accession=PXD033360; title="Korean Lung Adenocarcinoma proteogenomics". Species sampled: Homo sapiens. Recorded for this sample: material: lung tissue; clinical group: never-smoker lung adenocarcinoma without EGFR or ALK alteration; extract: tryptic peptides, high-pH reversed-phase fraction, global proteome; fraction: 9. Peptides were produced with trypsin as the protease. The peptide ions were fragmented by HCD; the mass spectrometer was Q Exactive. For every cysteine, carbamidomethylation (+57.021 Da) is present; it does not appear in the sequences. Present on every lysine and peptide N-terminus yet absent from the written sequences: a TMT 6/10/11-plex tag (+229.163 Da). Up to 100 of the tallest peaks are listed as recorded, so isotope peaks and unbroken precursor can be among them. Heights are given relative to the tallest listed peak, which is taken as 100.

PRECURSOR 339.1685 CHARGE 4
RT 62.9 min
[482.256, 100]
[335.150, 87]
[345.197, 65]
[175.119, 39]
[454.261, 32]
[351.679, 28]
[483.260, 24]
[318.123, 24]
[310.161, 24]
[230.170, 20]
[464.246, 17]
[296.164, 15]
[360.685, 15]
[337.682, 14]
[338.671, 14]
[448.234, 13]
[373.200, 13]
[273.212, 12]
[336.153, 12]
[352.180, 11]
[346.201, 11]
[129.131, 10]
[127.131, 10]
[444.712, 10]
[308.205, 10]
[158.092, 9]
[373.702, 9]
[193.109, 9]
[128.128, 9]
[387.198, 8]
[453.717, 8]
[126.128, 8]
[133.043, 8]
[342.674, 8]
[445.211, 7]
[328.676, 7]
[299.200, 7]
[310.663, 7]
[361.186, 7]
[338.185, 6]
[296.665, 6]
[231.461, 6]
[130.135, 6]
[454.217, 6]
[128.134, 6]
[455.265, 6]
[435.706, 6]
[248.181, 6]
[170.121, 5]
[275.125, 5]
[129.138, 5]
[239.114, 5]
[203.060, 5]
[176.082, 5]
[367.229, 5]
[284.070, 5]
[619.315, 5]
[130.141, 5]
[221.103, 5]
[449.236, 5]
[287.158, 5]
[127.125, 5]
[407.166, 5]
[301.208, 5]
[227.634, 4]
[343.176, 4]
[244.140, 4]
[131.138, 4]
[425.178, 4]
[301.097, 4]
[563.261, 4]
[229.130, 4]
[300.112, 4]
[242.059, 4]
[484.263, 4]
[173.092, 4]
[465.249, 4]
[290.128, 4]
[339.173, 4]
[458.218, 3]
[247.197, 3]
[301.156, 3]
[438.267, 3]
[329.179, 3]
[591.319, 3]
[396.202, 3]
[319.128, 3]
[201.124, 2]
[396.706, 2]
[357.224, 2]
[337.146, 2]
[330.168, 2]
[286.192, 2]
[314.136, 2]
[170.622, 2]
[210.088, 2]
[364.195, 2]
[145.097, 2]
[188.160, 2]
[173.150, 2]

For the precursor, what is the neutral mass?
Result 1352.645 Da; calc: (m/z − 1.00728) × 4.

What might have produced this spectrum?
- DHHTADLCR (99%)

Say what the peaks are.
126.128 -> reporter, 127.125 -> reporter, 127.131 -> reporter, 128.128 -> reporter, 128.134 -> reporter, 129.131 -> reporter, 129.138 -> reporter, 130.135 -> reporter, 130.141 -> reporter, 131.138 -> reporter, 133.043 -> imm(C(cam)), 145.097 -> int TA-CO, 158.092 -> y1-NH3, 173.092 -> int TA, 175.119 -> y1, 221.103 -> int HT-H2O, 230.170 -> cleaved tag, 239.114 -> int HT, 275.125 -> int HH, 301.156 -> b3-H2O 2+, 310.161 -> b3 2+, 310.663 -> b3 2+ iso1, 318.123 -> y2-NH3, 319.128 -> y2-NH3 iso1, 335.150 -> y2, 336.153 -> y2 iso1, 345.197 -> b1, 346.201 -> b1 iso1, 351.679 -> b4-H2O 2+, 352.180 -> b4-H2O 2+ iso1, 360.685 -> b4 2+, 361.186 -> b4 2+ iso1, 387.198 -> b5-H2O 2+, 396.202 -> b5 2+, 396.706 -> b5 2+ iso1, 425.178 -> int HTAD, 444.712 -> b6-H2O 2+, 445.211 -> b6-H2O 2+ iso1, 448.234 -> y3, 449.236 -> y3 iso1, 453.717 -> b6 2+, 454.217 -> b6 2+ iso1, 454.261 -> a2, 455.265 -> a2 iso1, 464.246 -> b2-H2O, 465.249 -> b2-H2O iso1, 482.256 -> b2, 483.260 -> b2 iso1, 484.263 -> b2 iso2, 563.261 -> y4, 591.319 -> a3, 619.315 -> b3

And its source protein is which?
Protein-glutamine gamma-glutamyltransferase 2 (TGM2, P21980), residues 20 to 28.

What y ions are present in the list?
y1, y2, y3 and y4.